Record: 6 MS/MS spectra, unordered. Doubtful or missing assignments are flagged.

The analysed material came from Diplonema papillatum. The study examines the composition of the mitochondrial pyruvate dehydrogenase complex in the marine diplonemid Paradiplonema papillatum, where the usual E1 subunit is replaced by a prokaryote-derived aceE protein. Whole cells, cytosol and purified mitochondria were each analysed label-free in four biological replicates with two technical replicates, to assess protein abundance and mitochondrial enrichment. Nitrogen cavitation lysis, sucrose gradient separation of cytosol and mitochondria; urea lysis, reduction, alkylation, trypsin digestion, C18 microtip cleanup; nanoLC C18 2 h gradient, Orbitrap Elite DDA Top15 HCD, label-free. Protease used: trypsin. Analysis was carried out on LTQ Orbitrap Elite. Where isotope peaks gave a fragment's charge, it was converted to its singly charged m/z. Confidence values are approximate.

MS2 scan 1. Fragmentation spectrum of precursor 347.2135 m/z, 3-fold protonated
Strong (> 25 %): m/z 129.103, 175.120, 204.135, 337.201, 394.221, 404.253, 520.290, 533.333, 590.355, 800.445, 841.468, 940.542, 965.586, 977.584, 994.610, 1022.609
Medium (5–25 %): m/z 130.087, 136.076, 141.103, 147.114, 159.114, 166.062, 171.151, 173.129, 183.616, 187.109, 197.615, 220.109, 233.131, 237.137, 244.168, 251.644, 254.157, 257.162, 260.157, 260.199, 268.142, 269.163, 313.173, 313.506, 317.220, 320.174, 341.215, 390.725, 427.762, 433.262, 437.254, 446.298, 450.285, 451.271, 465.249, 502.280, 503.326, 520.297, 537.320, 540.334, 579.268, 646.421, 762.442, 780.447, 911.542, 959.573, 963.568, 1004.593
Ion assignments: nothing assigned
Proposed peptide: no reliable match

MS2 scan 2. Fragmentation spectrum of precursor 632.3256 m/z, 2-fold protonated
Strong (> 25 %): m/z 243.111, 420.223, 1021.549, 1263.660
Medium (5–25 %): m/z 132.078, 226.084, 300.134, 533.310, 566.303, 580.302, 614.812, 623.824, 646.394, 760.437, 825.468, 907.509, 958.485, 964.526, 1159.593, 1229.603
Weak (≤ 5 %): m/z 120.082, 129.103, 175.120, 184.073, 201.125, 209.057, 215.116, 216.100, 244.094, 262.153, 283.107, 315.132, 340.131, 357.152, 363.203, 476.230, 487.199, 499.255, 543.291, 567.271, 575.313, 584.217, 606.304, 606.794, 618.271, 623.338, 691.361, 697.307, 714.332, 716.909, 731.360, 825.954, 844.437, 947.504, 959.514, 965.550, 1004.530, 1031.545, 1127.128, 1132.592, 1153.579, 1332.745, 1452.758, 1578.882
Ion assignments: nothing assigned
Proposed peptide: none found

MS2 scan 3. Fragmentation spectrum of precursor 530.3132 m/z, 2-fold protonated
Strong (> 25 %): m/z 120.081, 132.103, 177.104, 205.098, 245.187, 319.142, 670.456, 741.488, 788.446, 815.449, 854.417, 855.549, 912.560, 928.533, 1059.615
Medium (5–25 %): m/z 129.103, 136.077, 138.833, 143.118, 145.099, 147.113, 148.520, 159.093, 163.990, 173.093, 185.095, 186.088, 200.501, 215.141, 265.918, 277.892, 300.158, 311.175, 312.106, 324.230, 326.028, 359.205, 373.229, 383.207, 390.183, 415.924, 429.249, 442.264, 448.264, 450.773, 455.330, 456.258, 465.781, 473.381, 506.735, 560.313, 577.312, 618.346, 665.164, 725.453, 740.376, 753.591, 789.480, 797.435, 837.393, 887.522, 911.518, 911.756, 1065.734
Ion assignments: immonium F = 120.081; a2 = 177.104; b8 = 815.449; y9 = 912.560; y6 = 670.456; b3 = 319.142; b2 = 205.098; b9 = 928.533; y2 = 245.187; y7 = 741.488; y8 = 855.549; y1 = 132.103; y4 = 455.330; y9-17^2+ = 448.264; b4 = 390.183; b9-17 = 911.518; b8-18 = 797.435; b9-17^2+ = 456.258; int(PLL) = 324.230; int(NA) = 186.088
Proposed peptide: FGNASKPLLL
ID confidence: 0.99

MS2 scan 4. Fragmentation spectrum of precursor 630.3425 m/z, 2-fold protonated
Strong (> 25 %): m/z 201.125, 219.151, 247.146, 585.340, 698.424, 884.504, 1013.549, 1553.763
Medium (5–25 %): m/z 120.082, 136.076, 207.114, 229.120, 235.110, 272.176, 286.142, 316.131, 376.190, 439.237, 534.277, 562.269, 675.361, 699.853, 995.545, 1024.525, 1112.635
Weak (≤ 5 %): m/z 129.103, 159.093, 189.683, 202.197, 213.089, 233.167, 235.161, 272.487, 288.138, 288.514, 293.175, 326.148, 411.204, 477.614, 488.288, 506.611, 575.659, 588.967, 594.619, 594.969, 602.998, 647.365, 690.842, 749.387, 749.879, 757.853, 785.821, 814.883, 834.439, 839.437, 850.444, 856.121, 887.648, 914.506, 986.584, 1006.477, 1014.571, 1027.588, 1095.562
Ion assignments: y5 = 585.340; a2 = 219.151; y8 = 1013.549; b2 = 247.146; y7 = 884.504; int(VE-28) = 201.125; y6 = 698.424; b3 = 376.190; immonium F = 120.082; int(VE) = 229.120; b4 = 562.269; int(EW) = 316.131; y8-18 = 995.545; a4 = 534.277; b5 = 675.361; b9-18 = 1095.562; y5^2+ = 293.175; immonium W = 159.093; y1-18 = 129.103; int(PNN) = 326.148; int(EW-28) = 288.138; y4 = 488.288
Proposed peptide: FVEWIPNNIK
ID confidence: 0.99

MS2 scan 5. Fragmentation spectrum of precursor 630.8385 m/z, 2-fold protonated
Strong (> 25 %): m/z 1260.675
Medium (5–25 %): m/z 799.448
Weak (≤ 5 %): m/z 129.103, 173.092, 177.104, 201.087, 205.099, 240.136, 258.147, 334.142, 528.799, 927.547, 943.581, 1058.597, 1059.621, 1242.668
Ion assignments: y1-18 = 129.103; y10 = 1058.597; b2 = 201.087; a2 = 173.092
Proposed peptide: AEDGNLIVDGKK isolated at M+2
ID confidence: 0.45
Also possible: another sequence or form 0.55

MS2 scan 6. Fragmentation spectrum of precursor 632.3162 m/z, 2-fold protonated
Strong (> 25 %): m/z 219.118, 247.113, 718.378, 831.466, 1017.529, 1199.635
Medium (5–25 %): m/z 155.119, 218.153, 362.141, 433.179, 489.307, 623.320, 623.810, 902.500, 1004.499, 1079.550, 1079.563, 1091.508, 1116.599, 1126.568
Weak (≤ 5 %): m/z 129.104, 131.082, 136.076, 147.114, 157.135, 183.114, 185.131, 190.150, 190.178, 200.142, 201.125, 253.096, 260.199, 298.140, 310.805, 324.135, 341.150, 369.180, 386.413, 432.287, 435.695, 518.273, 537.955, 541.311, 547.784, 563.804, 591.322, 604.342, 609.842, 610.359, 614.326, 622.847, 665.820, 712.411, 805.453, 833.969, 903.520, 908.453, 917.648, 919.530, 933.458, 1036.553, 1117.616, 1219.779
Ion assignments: y10 = 1017.529; a2 = 219.118; y7 = 718.378; b2 = 247.113; y8 = 831.466; y9 = 902.500; b3 = 362.141; b4 = 433.179; parent-18^2+ = 623.320; parent-17^2+ = 623.810; y11 = 1116.599; y5 = 489.307; y2 = 218.153; y1 = 147.114; y1-18 = 129.104; int(AI-28) = 157.135; b4-64 = 369.180; int(AI) = 185.131; y2-17 = 201.125; b2-64 = 183.114; b3-64 = 298.140; y2-18 = 200.142; y4 = 432.287
Proposed peptide: M[Oxidation]VDAINN[Deamidated]GTLAK
ID confidence: 0.98